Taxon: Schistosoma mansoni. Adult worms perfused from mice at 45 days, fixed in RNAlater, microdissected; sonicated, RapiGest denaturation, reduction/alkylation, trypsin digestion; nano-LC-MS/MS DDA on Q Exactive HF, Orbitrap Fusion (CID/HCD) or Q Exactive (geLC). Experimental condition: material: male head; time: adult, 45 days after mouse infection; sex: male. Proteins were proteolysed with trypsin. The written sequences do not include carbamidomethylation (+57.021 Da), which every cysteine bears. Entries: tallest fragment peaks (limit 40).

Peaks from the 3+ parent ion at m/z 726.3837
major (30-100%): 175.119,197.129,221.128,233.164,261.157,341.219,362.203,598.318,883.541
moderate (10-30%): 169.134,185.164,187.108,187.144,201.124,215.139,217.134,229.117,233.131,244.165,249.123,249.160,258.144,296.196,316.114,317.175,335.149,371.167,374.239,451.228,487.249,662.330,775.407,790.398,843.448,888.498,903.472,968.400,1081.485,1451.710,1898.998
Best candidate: IFITNDLTEQVLDEAISQK
Reliability: fairly confident
Other candidates: none
Mods: none
Formula: C96H157N23O34
Matched intensity: 29%
Bonds covered: 5 of 18
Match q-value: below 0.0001
Precursor neutral mass: 2176.129 Da
Peaks accounted for: 341.219 (QVL internal); 261.157 (b2+); 362.203 (y3+); 233.164 (a2+); 903.472 (y8+); 1898.998 (y17-H2O+); 258.144 (y2-NH3+); 790.398 (y7+); 374.239 (b3+); 316.114 (DEA internal)